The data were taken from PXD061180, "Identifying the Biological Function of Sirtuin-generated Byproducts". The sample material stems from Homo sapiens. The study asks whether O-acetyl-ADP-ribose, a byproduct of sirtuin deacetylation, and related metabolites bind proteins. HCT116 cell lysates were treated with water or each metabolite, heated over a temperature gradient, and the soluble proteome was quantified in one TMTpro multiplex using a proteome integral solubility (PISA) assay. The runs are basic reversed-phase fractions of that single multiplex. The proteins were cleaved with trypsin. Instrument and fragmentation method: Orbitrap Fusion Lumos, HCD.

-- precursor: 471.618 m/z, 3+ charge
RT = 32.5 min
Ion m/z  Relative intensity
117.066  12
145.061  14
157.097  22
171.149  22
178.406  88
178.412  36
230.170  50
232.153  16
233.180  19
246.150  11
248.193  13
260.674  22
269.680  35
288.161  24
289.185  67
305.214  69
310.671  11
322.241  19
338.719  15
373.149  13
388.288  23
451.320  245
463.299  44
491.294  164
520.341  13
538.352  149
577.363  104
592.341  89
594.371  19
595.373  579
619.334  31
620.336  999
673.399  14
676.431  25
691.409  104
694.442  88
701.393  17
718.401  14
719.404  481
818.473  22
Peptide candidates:
1. [TMTpro]-WEVVGSK[TMTpro] | 99%
PTMs: a TMTpro tag on the N-terminus and a TMTpro tag on K7
Monoisotopic mass: 1411.8320 Da
Intensity explained: 89%
Bond coverage: 6 of 6
Species: Homo sapiens
Peak labels:
117.066,internal GS-CO
145.061,internal GS
157.097,internal VG
232.153,y(4)+++
260.674,y(2)-H2O++
269.680,y(2)++
289.185,y(3)-H2O++
305.214,whole tag
338.719,y(4)-H2O++
451.320,y(1)
463.299,a(1)
491.294,b(1)
520.341,y(2)-H2O
538.352,y(2)
577.363,y(3)-H2O
592.341,a(2)
595.373,y(3)
620.336,b(2)
676.431,y(4)-H2O
691.409,a(3)
694.442,y(4)
701.393,b(3)-H2O
719.404,b(3)
818.473,b(4)